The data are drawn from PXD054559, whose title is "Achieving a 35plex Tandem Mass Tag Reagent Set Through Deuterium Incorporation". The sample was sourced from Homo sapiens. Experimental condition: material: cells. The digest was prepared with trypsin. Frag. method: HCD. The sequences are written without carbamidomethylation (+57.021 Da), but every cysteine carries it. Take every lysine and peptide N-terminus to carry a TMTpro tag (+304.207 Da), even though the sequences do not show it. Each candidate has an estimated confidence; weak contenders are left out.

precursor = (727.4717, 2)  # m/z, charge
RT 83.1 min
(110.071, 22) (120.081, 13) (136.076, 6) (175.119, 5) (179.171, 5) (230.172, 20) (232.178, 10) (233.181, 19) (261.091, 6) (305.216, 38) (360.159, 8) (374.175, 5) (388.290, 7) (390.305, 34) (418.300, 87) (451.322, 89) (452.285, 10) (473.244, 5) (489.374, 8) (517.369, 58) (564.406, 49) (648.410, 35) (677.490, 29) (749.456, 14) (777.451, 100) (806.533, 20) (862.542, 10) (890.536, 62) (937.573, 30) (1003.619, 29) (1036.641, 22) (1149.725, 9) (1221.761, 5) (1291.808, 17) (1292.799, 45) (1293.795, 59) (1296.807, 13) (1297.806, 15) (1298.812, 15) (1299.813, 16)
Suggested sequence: LVMEIIK (0.99)
Modifications: only the fixed ones
Mass error: +3.7 ppm
Explained intensity: 70%
Bond coverage: 6 of 6
From protein: Probable helicase senataxin (SETX, Q7Z333)
Position in protein: 2322-2328
Residues the ladder does not order: none
Fragment assignments:
261.091,int(ME)
305.216,whole tag
360.159,int(VME)
374.175,int(MEI)
390.305,a1
418.300,b1
451.322,y1
473.244,int(VMEI)
489.374,a2
517.369,b2
564.406,y2
648.410,b3
677.490,y3
749.456,a4
777.451,b4
806.533,y4
862.542,a5
890.536,b5
937.573,y5
1003.619,b6
1036.641,y6